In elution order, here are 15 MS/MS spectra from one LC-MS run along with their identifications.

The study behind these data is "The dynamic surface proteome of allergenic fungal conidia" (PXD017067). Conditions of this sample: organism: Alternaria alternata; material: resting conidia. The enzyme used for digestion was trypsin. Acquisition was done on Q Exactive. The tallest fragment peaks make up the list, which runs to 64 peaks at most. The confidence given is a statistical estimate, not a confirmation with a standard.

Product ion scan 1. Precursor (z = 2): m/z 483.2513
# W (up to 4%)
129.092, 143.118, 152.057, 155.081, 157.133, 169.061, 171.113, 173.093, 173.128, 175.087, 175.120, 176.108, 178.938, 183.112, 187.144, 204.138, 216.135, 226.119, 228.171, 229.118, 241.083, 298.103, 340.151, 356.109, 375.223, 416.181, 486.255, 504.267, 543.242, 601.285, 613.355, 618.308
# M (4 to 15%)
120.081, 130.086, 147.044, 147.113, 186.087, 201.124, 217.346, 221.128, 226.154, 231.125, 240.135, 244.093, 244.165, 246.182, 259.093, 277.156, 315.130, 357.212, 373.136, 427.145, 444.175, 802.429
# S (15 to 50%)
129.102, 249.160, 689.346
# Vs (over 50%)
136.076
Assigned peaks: immonium Y (136.08); a2 (249.16); y1-H2O (129.10); y6 (689.35); y1 (147.11); int. ANEE (444.18); y1-NH3 (130.09); y2 (246.18); int. AN (186.09); int. ANE (315.13); int. NEE (373.14); y3-H2O (357.21); int. NE (244.09); y7 (802.43); int. EE (259.09); b2 (277.16); int. EV-CO (201.12); y5 (618.31); y4 (504.27); y3 (375.22); int. EE-H2O (241.08); y2-H2O (228.17); y4-H2O (486.26); y5-NH3 (601.29); int. EV (229.12)
Top hit: YLANEEVK [almost certain]
Molecular formula: C43H68N10O15 | Calculated monoisotopic mass: 964.4866 Da | Backbone bonds with an ion: 7 of 7 | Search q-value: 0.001 | Measured neutral mass: 964.488 Da | Order taken from the database: none

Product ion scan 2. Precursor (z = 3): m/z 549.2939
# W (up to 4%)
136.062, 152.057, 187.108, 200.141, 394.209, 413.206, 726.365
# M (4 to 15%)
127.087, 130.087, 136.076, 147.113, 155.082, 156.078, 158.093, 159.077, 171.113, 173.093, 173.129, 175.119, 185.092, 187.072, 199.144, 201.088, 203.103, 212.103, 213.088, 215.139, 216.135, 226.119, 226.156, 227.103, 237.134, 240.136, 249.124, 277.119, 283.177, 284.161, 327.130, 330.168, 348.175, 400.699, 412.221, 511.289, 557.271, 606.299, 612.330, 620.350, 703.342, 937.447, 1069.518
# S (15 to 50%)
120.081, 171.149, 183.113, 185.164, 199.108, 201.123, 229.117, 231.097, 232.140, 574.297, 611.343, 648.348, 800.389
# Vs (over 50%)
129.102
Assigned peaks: y2 (232.14); y7 (800.39); a2 (171.15); y5 (574.30); y6 (703.34); y1 (175.12); int. GPK (283.18); y8 (937.45); y7++ (400.70); y1-NH3 (158.09); int. GPKE (412.22); b2 (199.14); y5-NH3 (557.27)
Top hit: VVGPKEVHPENLDGR [almost certain]
Molecular formula: C71H116N22O23 | Calculated monoisotopic mass: 1644.8584 Da | Backbone bonds with an ion: 7 of 14 | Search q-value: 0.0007 | From protein: Putative short-chain dehydrogenase TIC 32, chloroplastic (AA0117_g4844, A0A177DBF3) | Measured neutral mass: 1644.860 Da | Order taken from the database: G3-V7, N11-D13

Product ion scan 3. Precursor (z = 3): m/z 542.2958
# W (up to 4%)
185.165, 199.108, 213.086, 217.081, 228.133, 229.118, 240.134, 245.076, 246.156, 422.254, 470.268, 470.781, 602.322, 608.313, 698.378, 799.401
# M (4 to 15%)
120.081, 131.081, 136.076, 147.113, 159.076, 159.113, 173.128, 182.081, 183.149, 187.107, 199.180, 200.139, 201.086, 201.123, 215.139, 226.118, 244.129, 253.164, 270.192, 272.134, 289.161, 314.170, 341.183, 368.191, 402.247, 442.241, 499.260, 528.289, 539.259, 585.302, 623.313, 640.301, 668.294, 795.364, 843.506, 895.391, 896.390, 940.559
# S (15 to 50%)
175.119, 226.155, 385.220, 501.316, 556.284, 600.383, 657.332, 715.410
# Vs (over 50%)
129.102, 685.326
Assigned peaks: b6 (685.33); y6 (715.41); a6 (657.33); b5 (556.28); y5 (600.38); int. PK (226.16); b3 (385.22); y4 (501.32); y1 (175.12); y7 (843.51); y3 (402.25); int. LD-CO (201.12); y8 (940.56); b4 (499.26); b6-NH3 (668.29); int. PKD (341.18); y2-NH3 (272.13); b2-NH3 (253.16); int. KD (244.13); int. DVV (314.17); y2 (289.16); a5 (528.29); b2 (270.19); b5-NH3 (539.26); int. LN-CO (200.14); b3-NH3 (368.19); y8++ (470.78); int. LD (229.12); y6-NH3 (698.38); y7++ (422.25); int. LN (228.13)
Top hit: RLDNGEPKDVVLNR [almost certain]
Molecular formula: C68H117N23O23 | Calculated monoisotopic mass: 1623.8693 Da | Backbone bonds with an ion: 12 of 13 | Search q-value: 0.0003 | From protein: leucine--tRNA ligase (CC77DRAFT_1024942, A0A177D760) | Measured neutral mass: 1623.866 Da | Order taken from the database: R1-L2

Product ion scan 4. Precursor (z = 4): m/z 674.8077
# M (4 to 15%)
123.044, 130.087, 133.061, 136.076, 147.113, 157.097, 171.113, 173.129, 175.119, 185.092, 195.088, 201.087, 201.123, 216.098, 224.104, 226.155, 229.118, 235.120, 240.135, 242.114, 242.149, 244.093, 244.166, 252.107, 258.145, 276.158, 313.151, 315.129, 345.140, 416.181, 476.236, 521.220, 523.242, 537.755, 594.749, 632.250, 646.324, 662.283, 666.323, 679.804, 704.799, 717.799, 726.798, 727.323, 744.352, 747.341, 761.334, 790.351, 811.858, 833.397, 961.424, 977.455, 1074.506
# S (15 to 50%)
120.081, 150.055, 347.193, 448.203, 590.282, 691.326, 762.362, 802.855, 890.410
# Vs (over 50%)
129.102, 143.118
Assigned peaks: y1-H2O (129.10); a2 (143.12); immonium F (120.08); y6 (691.33); y7 (762.36); y3 (347.19); b15-H2O++ (802.86); y10 (977.46); y1 (147.11); immonium Y (136.08); b13++ (679.80); b2 (171.11); y2-H2O (258.15); b14++ (761.33); y1-NH3 (130.09); int. NT (216.10); y11 (1074.51); int. PS (185.09); int. PS-CO (157.10); b15++ (811.86); int. NE (244.09); y7-H2O (744.35); int. PSG (242.11); y4 (476.24); y11++ (537.76); int. NEA (315.13); int. PSG-H2O (224.10); y2 (276.16); int. ATNE (416.18); int. HG (195.09); int. EA (201.09); y14++ (727.32); y8 (833.40); int. TNE (345.14); int. PSGA (313.15)
Top hit: GLFGNTHGHQGHDYTPSGAATNEAEK [almost certain]
Molecular formula: C114H166N36O41 | Calculated monoisotopic mass: 2695.2011 Da | Backbone bonds with an ion: 13 of 25 | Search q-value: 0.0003 | Measured neutral mass: 2695.202 Da | Order taken from the database: G1-L2, F3-H12, S17-G18, T21-N22

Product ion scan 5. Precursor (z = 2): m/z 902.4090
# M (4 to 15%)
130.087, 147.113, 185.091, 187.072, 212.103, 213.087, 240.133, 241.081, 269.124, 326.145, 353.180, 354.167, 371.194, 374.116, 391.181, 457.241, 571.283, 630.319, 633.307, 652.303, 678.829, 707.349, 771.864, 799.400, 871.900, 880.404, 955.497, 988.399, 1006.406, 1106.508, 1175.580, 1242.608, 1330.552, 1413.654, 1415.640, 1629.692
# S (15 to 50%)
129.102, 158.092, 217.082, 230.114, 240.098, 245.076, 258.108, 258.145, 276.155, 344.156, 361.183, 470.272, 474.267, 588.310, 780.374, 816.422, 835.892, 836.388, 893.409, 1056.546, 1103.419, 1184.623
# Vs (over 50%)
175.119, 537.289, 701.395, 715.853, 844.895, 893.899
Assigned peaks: y15++ (844.90); y1 (175.12); y6 (701.40); precursor-NH3++ (893.90); y13++ (715.85); y9++ (537.29); y14++ (780.37); b2 (245.08); b10 (1103.42); y7 (816.42); a2 (217.08); y5 (588.31); y3 (361.18); precursor-H2O++ (893.41); y15-NH3++ (836.39); y3-NH3 (344.16); y9-NH3 (1056.55); y1-NH3 (158.09); y4 (474.27); y15-H2O++ (835.89); b15 (1629.69); y11-NH3 (1242.61); b9 (988.40); int. EG (187.07); b12 (1330.55); y8-NH3 (955.50); y5-NH3 (571.28); y4-NH3 (457.24); y7-NH3 (799.40); y11++ (630.32); b3 (374.12); y14-NH3++ (771.86); y12-NH3++ (678.83)
Top hit: DEEGNGETRDINLGER [almost certain]
Molecular formula: C70H114N24O32 | Calculated monoisotopic mass: 1802.8031 Da | Backbone bonds with an ion: 11 of 15 | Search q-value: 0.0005 | Measured neutral mass: 1802.803 Da | Order taken from the database: G4-N5, G6-E7, T8-R9, G14-E15

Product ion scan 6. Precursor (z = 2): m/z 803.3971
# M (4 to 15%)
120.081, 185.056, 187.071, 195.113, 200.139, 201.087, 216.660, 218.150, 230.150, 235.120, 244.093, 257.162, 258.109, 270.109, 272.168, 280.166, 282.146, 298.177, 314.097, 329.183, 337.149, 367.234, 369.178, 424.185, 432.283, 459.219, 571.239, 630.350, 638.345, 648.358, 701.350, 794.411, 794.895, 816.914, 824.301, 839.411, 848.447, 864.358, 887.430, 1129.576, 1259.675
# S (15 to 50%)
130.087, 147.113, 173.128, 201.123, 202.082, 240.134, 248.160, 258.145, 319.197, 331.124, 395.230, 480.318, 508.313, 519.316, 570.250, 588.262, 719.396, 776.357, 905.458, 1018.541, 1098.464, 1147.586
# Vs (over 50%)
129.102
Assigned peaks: y1-H2O (129.10); int. EK-H2O (240.13); b2 (202.08); y9 (905.46); y3 (319.20); y2 (248.16); y1 (147.11); b5 (588.26); y10 (1018.54); int. SI-CO (173.13); b3 (331.12); b5-H2O (570.25); y11 (1147.59); y1-NH3 (130.09); int. EK (258.15); y5 (519.32); int. SI (201.12); y7 (719.40); b6 (701.35); b3-NH3 (314.10); b2-NH3 (185.06); b4 (459.22); y4 (432.28); int. EA (201.09); int. GEA (258.11); y2-H2O (230.15); b5-NH3 (571.24); y11-H2O (1129.58); int. GE (187.07); y6 (648.36); y12++ (638.35); y6-H2O (630.35); int. NE (244.09); y8 (848.45); precursor-NH3++ (794.90)
Top hit: SNEKELGEAESIATK [highly likely]
Molecular formula: C66H112N18O28 | Calculated monoisotopic mass: 1604.7893 Da | Backbone bonds with an ion: 13 of 14 | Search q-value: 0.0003 | From protein: DUF1772-domain-containing protein (AA0117_g1293, A0A177DZL2) | Measured neutral mass: 1604.780 Da | Order taken from the database: S1-N2

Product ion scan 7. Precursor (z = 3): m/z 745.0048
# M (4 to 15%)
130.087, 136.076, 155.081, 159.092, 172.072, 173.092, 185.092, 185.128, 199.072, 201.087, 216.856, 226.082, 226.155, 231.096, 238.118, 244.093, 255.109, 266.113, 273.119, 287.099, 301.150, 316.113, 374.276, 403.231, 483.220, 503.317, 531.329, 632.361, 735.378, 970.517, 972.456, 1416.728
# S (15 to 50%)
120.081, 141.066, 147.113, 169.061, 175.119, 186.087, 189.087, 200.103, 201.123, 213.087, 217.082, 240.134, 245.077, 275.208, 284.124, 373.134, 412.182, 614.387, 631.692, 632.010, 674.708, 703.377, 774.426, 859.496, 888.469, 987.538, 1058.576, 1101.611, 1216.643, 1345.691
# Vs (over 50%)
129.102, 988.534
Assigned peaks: y1-H2O (129.10); y8 (988.53); b2 (186.09); y7 (859.50); b2-NH3 (169.06); y1 (147.11); y2 (275.21); y10 (1216.64); y9 (1101.61); int. NEE (373.13); y11 (1345.69); y1-NH3 (130.09); int. DEA (316.11); y3 (374.28); b3 (273.12); b3-H2O (255.11); y5 (632.36); int. NGD (287.10); y8-H2O (970.52); y12 (1416.73); y4 (503.32)
Top hit: ANSENGDEAEDLELNEEVKK [almost certain]
Molecular formula: C90H145N25O41 | Calculated monoisotopic mass: 2232.0030 Da | Backbone bonds with an ion: 13 of 19 | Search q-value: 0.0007 | From protein: ABC transporter ATP-binding protein (AA0117_g7661, A0A177DQ38) | Measured neutral mass: 2231.993 Da | Order taken from the database: A1-N2, E4-E8, L14-N15

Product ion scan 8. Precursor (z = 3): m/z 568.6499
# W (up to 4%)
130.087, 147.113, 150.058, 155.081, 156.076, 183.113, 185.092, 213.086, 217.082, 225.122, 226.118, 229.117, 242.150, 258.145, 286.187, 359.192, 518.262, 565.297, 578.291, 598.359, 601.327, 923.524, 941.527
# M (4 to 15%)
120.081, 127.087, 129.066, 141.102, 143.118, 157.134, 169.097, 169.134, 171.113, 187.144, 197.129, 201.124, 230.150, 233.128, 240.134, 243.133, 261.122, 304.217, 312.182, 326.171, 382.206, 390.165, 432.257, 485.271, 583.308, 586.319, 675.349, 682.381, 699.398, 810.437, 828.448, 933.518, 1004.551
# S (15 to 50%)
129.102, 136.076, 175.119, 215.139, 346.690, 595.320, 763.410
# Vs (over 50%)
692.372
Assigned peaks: y5 (692.37); y5++ (346.69); y4 (595.32); y1 (175.12); a2 (215.14); y6 (763.41); immonium Y (136.08); y3 (432.26); int. PY-CO (233.13); b8 (828.45); int. KE-H2O (240.13); b8-H2O (810.44); y5-NH3 (675.35); int. TK (230.15); b5-H2O (583.31); y8 (933.52); y6++ (382.21); int. PY (261.12); int. PYE (390.17); int. AP-CO (141.10); int. EV-CO (201.12); int. VA-CO (143.12); b2 (243.13); int. AG (129.07); int. VA (171.11); y9 (1004.55); b6-H2O (682.38); b3-H2O (326.17); int. AP (169.10); y2-NH3 (286.19); int. PYEK (518.26); int. EV (229.12); int. TKE (359.19); int. KE (258.15); b2-H2O (225.12); y4-NH3 (578.29); b9-H2O (923.52); int. AGL (242.15); b9 (941.53)
Top hit: EITKEVAGLAPYEKR [almost certain]
Molecular formula: C76H126N20O24 | Calculated monoisotopic mass: 1702.9254 Da | Backbone bonds with an ion: 9 of 14 | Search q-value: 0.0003 | From protein: 60S ribosomal protein L36 (AA0117_g7793, A0A177DP75) | Measured neutral mass: 1702.928 Da | Order taken from the database: E1-I2, T3-V6, E13-K14

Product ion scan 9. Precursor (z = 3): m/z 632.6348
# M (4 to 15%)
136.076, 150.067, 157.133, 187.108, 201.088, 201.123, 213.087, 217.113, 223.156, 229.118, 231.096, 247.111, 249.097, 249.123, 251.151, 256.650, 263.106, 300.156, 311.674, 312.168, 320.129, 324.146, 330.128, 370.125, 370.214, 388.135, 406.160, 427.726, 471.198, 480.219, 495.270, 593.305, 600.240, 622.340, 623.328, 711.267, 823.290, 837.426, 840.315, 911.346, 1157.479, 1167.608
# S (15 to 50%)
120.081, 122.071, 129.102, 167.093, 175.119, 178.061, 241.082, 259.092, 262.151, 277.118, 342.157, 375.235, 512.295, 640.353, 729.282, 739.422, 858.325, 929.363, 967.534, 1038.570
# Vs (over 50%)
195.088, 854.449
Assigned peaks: b2 (195.09); y7 (854.45); y4 (512.30); y5 (640.35); y6 (739.42); a2 (167.09); y3 (375.24); b3 (342.16); y2 (262.15); b7 (858.33); b8 (929.36); y8 (967.53); immonium F (120.08); int. EE-H2O (241.08); b6 (729.28); y1 (175.12); y9 (1038.57); int. FE (277.12); int. EE (259.09); int. FE-CO (249.12); b5 (600.24); int. ID (229.12); b4 (471.20); y5-NH3 (623.33); b3-H2O (324.15); int. LS (201.12); y7-NH3 (837.43); y4++ (256.65); int. EEE-H2O (370.13); int. HL (251.15); y10 (1167.61); y5-H2O++ (311.67); int. EEE (388.14); y5-NH3++ (312.17); y5-H2O (622.34); int. FEE (406.16); int. EE-CO (231.10); b8-H2O (911.35); int. EA (201.09); y6++ (370.21); y4-NH3 (495.27); int. DVQH (480.22); int. AID (300.16); int. EEA (330.13); int. HL-CO (223.16); b6-H2O (711.27); y7++ (427.73); b7-H2O (840.32); b10 (1157.48)
Top hit: GHFEEEEAIDVQHLSR [almost certain]
Molecular formula: C81H122N24O29 | Calculated monoisotopic mass: 1894.8810 Da | Backbone bonds with an ion: 14 of 15 | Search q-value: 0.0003 | Measured neutral mass: 1894.883 Da | Order taken from the database: G1-H2

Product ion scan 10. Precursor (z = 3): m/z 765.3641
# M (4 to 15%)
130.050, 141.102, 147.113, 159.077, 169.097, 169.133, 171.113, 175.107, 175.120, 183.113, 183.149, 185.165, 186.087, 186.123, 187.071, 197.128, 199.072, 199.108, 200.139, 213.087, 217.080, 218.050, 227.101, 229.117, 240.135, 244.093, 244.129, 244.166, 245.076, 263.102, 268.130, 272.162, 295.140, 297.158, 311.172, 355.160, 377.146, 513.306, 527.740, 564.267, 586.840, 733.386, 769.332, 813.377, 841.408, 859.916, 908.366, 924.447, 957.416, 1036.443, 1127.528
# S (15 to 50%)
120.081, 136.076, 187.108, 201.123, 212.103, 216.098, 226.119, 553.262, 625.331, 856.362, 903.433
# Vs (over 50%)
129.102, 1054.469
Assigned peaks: y1-H2O (129.10); y10 (1054.47); immonium F (120.08); y5 (553.26); y8 (856.36); b6 (625.33); y9 (957.42); b11++ (564.27); y10++ (527.74); y1 (147.11); y2-H2O (244.13); int. PNV (311.17); y10-H2O (1036.44); b8 (841.41); b11 (1127.53); a2 (159.08); y5-H2O++ (268.13); y7 (769.33); b9-H2O (924.45); b3-H2O (297.16); b2 (187.07)
Top hit: DAKPNVSETNALPTSSEGSFDK [highly likely]
Molecular formula: C96H152N26O39 | Calculated monoisotopic mass: 2293.0710 Da | Backbone bonds with an ion: 10 of 21 | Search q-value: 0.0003 | From protein: NADH-ubiquinone oxidoreductase (AA0117_g9449, A0A177D409) | Measured neutral mass: 2293.070 Da | Order taken from the database: D1-A2, K3-V6, S7-E8, T9-A11, S16-E17, G18-D21

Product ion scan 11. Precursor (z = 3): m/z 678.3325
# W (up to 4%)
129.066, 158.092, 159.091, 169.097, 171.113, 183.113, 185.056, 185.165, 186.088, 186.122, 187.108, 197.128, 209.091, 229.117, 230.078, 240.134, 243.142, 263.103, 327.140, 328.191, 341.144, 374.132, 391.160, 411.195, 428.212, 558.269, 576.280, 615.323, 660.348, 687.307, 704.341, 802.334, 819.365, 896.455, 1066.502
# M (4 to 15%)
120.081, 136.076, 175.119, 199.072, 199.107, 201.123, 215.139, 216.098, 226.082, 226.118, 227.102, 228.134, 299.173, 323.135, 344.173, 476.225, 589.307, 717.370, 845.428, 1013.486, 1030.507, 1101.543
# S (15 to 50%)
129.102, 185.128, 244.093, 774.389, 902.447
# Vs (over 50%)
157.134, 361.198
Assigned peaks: y2 (361.20); a2 (157.13); b2 (185.13); y7 (774.39); y9 (902.45); int. NE (244.09); y1 (175.12); y11 (1101.54); immonium F (120.08); y10 (1030.51); int. NE-H2O (226.08); int. NE-CO (216.10); b3 (299.17); y10-NH3 (1013.49); y6 (717.37); y8 (845.43); y3 (476.23); int. LN (228.13); y4 (589.31); y2-NH3 (344.17); int. LD-CO (201.12); y5 (660.35); int. NEF (391.16); immonium W (159.09); int. QG (186.09); int. LD (229.12); int. GA (129.07); b4 (428.21); int. FD (263.10); int. DN (230.08); y1-NH3 (158.09); y12++ (615.32)
Top hit: ALNEFDNKAQGAGGALDWR [almost certain]
Molecular formula: C88H133N27O29 | Calculated monoisotopic mass: 2031.9763 Da | Backbone bonds with an ion: 15 of 18 | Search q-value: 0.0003 | Measured neutral mass: 2031.976 Da | Order taken from the database: A1-L2, F5-N7

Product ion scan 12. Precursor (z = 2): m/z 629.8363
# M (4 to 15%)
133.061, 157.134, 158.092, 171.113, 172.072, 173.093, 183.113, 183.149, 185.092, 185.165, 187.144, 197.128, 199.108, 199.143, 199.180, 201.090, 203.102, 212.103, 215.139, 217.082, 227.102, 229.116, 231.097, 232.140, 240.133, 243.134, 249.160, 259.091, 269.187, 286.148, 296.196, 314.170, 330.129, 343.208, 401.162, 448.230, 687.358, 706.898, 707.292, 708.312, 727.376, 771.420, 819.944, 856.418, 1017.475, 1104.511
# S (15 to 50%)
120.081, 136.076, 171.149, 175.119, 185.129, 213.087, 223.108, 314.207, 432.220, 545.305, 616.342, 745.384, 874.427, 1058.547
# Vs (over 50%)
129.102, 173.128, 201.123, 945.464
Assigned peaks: a2 (173.13); b2 (201.12); y9 (945.46); y8 (874.43); y6 (616.34); y7 (745.38); y1 (175.12); y10 (1058.55); b3 (314.21); y5 (545.31); y4 (432.22); int. LA (185.13); int. LA-CO (157.13); int. LE-CO (215.14); int. AEE (330.13); int. LE (243.13); int. EE-CO (231.10); int. LAE (314.17); y7-H2O (727.38); y2 (232.14); y1-NH3 (158.09); y8-H2O (856.42); y3-NH3 (286.15); b3-H2O (296.20); int. EE (259.09); b2-H2O (183.11)
Top hit: SLLAEEALEAGR [almost certain]
Molecular formula: C53H91N15O20 | Calculated monoisotopic mass: 1257.6565 Da | Backbone bonds with an ion: 9 of 11 | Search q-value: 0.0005 | From protein: Clustered mitochondria protein homolog (CLU1, A0A177D1U3) | Measured neutral mass: 1257.658 Da | Order taken from the database: S1-L2, E9-A10

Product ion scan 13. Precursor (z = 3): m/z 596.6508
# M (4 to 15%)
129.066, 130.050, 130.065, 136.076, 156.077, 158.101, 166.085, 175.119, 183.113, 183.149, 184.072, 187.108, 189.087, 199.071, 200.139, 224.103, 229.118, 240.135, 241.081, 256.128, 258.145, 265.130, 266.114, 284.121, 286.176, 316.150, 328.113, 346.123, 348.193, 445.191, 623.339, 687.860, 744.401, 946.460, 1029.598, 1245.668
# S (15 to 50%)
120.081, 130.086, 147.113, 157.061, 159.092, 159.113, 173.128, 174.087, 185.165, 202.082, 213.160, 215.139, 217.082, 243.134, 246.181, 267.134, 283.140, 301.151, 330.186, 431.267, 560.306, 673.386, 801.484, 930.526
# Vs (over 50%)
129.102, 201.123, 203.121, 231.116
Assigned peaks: y1-H2O (129.10); a2 (174.09); b2 (202.08); y6 (673.39); y1 (147.11); b3 (301.15); y8 (930.53); y7 (801.48); b3-H2O (283.14); y1-NH3 (130.09); y2 (246.18); y5 (560.31); y9 (1029.60); y13++ (744.40); int. ESE-H2O (328.11); y11++ (623.34); b2-H2O (184.07); y12++ (687.86); b3-NH3 (284.12); y11 (1245.67); int. SEV (316.15); int. ESE (346.12); int. ESEV (445.19)
Top hit: NSVLESEVEKLEGQVK [almost certain]
Molecular formula: C76H130N20O29 | Calculated monoisotopic mass: 1786.9313 Da | Backbone bonds with an ion: 11 of 15 | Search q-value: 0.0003 | From protein: Tropomyosin (AA0117_g6059, A0A177DN76) | Measured neutral mass: 1786.931 Da | Order taken from the database: N1-S2, S6-E7, E12-Q14

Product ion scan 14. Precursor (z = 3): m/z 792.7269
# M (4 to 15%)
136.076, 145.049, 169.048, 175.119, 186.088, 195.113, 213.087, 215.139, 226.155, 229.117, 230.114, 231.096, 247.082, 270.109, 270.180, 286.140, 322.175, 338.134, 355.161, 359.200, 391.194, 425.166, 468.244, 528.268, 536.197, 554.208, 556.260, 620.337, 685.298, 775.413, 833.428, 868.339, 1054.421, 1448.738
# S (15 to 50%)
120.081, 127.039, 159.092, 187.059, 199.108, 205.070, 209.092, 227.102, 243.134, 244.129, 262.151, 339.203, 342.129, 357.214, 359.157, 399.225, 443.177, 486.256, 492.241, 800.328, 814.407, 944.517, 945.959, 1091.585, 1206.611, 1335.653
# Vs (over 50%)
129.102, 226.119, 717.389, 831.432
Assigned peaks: y6 (717.39); y7 (831.43); b2-H2O (226.12); y2 (262.15); b3-H2O (339.20); int. PED (342.13); b2 (244.13); immonium F (120.08); b4 (486.26); b3 (357.21); y4 (492.24); y8 (944.52); y10 (1206.61); b2-NH3 (227.10); y11 (1335.65); y9 (1091.59); y16++ (945.96); int. PEDT (443.18); int. LE (243.13); y7-NH3 (814.41); int. TL (215.14); y5 (620.34); y1 (175.12); y6++ (359.20); int. TE-H2O (213.09); int. PK (226.16); b4-H2O (468.24); y3 (391.19); y12 (1448.74); int. TE (231.10); int. PEDTL (556.26)
Top hit: DKLEPEDTLEDFLNPKTESR [almost certain]
Molecular formula: C102H162N26O39 | Calculated monoisotopic mass: 2375.1492 Da | Backbone bonds with an ion: 15 of 19 | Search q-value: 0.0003 | From protein: glutamate--tRNA ligase (AA0117_g2726, A0A177DS52) | Measured neutral mass: 2375.159 Da | Order taken from the database: D1-K2, P5-T8

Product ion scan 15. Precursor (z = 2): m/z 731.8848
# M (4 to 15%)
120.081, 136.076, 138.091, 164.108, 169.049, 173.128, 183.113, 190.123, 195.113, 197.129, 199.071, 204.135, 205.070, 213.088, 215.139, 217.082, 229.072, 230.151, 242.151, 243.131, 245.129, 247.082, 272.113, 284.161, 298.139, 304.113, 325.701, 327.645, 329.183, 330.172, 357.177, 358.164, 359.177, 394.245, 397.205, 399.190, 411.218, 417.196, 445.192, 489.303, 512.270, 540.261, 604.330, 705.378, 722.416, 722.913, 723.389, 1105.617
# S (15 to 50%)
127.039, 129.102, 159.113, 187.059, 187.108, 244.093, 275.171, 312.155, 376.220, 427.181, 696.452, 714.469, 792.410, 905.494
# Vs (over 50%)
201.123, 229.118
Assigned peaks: a2 (201.12); b2 (229.12); b4-H2O (427.18); y9 (905.49); y8 (792.41); y4 (376.22); y2-NH3 (187.11); y3 (275.17); y1-H2O (129.10); b3 (358.16); int. ES-H2O (199.07); y2 (204.14); int. ES (217.08); y5 (489.30); a4 (417.20); b4 (445.19); y6 (604.33); y7 (705.38); int. LT (215.14); int. STD (304.11); int. LT-H2O (197.13); y11 (1105.62)
Top hit: DLESILSTDLTAGK [almost certain]
Molecular formula: C62H107N15O25 | Calculated monoisotopic mass: 1461.7563 Da | Backbone bonds with an ion: 11 of 13 | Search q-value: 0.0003 | Measured neutral mass: 1461.755 Da | Order taken from the database: D1-L2, G13-K14